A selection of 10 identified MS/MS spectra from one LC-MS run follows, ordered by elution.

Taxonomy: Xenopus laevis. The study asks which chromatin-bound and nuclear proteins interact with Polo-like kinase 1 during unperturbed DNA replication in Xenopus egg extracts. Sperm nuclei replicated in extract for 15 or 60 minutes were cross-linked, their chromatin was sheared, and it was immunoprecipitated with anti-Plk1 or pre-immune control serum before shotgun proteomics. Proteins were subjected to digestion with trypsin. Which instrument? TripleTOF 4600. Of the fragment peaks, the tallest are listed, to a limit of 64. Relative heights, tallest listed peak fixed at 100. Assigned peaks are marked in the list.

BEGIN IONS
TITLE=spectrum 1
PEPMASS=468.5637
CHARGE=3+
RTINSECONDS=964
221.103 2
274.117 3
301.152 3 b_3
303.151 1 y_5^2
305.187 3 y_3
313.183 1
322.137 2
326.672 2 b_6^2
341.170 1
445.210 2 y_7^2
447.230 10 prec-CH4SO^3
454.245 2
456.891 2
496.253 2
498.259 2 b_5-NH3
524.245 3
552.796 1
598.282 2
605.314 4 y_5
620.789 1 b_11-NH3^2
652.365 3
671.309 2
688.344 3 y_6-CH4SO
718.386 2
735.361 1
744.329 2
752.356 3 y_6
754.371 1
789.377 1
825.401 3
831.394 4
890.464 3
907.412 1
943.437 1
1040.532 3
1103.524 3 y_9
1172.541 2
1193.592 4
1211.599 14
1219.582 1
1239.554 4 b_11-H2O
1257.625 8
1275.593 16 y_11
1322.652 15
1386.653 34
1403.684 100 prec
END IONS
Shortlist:
  KGDTLHM[Oxidation]HYTGK (confidence 0.90)

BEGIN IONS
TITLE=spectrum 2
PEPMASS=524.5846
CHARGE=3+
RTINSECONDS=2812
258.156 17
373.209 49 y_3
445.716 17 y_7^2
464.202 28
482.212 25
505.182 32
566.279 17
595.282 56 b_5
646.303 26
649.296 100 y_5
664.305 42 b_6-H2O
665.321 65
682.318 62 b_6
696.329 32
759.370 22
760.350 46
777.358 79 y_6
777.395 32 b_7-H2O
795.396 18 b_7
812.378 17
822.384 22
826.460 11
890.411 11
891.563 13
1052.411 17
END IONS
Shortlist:
  DHQTLSIQEM[Oxidation]PEK (confidence 0.90)

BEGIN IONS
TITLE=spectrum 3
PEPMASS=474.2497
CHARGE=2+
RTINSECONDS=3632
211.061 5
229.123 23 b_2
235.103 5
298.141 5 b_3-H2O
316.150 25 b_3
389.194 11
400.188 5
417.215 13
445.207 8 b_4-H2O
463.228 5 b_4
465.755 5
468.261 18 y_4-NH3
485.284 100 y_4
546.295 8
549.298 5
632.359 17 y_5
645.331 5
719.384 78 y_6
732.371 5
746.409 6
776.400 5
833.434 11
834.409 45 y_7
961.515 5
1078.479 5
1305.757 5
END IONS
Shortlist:
  LDSFPVNR (confidence 0.98)

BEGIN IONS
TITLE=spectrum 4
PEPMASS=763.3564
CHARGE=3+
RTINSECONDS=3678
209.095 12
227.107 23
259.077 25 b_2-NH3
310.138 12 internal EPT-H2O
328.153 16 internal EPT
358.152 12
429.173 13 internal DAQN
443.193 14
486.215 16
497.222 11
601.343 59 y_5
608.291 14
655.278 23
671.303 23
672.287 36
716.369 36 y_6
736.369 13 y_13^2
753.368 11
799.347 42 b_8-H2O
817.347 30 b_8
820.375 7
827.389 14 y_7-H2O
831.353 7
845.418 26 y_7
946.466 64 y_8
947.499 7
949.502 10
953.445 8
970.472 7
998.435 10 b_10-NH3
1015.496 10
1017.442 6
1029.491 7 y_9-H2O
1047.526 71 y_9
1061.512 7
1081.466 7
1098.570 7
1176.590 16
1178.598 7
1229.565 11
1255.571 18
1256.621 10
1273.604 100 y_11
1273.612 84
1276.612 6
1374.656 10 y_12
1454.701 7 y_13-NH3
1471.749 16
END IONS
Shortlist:
  QM[Oxidation]VAGNAEPTPETTEDAQNIR (confidence 0.90)

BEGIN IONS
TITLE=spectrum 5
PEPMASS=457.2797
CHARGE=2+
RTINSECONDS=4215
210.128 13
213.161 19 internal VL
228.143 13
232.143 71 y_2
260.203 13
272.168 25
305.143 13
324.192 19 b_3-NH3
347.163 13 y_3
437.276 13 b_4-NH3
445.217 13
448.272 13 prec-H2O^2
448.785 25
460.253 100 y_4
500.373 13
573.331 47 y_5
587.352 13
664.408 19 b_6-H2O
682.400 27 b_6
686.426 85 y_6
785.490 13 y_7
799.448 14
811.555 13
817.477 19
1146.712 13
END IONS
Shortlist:
  QVLIIDGR (confidence 0.99)

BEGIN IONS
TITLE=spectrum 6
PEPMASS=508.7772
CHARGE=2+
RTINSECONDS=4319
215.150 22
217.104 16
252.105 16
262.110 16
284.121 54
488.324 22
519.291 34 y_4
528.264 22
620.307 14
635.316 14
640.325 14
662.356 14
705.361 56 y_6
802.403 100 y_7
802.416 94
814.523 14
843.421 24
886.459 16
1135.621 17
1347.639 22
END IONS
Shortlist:
  LTPADPFQK (confidence 0.90)

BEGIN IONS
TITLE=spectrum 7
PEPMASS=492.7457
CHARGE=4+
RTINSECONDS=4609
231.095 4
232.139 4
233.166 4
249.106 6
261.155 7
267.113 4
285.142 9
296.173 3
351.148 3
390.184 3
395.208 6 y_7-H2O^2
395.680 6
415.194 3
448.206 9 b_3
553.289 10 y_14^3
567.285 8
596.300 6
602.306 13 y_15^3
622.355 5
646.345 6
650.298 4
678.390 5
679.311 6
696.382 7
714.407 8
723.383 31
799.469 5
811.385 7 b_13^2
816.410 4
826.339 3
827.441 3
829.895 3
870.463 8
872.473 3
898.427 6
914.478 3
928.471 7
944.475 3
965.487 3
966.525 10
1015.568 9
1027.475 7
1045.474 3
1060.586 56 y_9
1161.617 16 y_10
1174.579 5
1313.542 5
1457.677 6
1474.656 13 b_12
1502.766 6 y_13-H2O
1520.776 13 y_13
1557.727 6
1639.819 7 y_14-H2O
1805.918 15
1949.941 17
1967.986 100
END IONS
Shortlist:
  YFHETETPRPTDFLSK (confidence 0.90)

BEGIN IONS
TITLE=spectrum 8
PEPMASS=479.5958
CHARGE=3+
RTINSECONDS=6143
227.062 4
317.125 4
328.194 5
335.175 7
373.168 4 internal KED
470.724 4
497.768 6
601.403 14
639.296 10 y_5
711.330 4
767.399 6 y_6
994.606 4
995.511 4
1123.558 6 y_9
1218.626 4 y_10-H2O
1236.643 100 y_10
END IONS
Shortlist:
  SILENLKEDFTK (confidence 0.90)

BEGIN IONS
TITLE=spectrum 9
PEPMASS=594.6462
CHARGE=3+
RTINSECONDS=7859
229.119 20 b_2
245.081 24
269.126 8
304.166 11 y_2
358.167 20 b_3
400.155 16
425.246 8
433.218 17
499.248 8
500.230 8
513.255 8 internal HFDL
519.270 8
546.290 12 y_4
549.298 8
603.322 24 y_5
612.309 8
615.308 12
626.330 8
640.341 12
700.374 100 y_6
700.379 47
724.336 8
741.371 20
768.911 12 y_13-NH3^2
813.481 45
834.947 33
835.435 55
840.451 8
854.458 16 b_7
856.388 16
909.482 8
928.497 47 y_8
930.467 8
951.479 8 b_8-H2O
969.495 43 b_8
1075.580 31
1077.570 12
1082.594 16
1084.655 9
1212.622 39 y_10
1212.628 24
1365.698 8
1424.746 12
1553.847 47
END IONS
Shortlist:
  IDEIVHFDLPGLEER (confidence 0.90)

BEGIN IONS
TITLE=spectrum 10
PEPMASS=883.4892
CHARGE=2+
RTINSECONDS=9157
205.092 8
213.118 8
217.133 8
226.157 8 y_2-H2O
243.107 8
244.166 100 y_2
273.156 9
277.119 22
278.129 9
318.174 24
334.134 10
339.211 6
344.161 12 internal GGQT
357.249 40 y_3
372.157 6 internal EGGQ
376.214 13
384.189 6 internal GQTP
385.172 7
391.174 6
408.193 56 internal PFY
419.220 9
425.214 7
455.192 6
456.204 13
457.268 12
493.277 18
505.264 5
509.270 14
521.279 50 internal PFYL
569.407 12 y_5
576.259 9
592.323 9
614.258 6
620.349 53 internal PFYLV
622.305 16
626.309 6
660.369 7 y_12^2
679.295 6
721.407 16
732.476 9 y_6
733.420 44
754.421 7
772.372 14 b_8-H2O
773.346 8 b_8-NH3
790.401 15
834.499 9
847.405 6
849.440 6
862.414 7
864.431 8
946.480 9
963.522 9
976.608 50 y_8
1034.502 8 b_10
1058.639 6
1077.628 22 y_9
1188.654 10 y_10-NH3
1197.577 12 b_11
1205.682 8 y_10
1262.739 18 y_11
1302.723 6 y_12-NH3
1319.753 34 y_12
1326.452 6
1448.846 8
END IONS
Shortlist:
  LGFEGGQTPFYLVIPK (confidence 0.99)